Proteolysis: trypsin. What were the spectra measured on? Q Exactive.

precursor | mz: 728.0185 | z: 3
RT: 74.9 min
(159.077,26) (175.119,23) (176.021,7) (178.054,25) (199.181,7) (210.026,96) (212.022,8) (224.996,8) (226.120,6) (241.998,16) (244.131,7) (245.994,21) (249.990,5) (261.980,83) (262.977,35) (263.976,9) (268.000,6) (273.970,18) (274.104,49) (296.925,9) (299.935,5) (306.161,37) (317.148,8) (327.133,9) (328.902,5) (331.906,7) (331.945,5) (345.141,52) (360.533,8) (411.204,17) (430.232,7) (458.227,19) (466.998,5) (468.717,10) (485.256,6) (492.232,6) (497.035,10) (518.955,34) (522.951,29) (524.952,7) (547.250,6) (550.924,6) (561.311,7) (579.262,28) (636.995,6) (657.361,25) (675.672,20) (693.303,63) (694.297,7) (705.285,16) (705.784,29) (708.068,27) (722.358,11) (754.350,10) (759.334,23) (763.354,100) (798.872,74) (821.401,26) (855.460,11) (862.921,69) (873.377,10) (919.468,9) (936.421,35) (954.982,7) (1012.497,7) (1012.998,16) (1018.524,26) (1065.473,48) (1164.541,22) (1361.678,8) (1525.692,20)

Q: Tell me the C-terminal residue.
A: Arginine, symbol R.

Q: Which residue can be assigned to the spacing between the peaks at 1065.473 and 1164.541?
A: The peaks are 99.068 apart, matching valine (V) with residue mass 99.068.

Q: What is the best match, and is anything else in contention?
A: SADALKAPTYVEDKNSGEMR 99%

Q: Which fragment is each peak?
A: 175.119 = y1 | 306.161 = y2 | 492.232 = y4 | 579.262 = y5 | 693.303 = y6 | 821.401 = y7 | 411.204 = y7++ | 936.421 = y8 | 468.717 = y8++ | 1065.473 = y9 | 1164.541 = y10 | 1525.692 = y13 | 763.354 = y13++ | 798.872 = y14++ | 862.921 = y15++ | 919.468 = y16++ | 954.982 = y17++ | 636.995 = y17+++ | 1012.497 = y18++ | 159.077 = b2 | 274.104 = b3 | 345.141 = b4 | 458.227 = b5 | 657.361 = b7 | 855.460 = b9 | 1018.524 = b10 | 1361.678 = b13 | 754.350 = y13-H2O++ | 327.133 = b4-H2O | 317.148 = a4 | 430.232 = a5 | 722.358 = p-NH3+++ | 244.131 = int. DK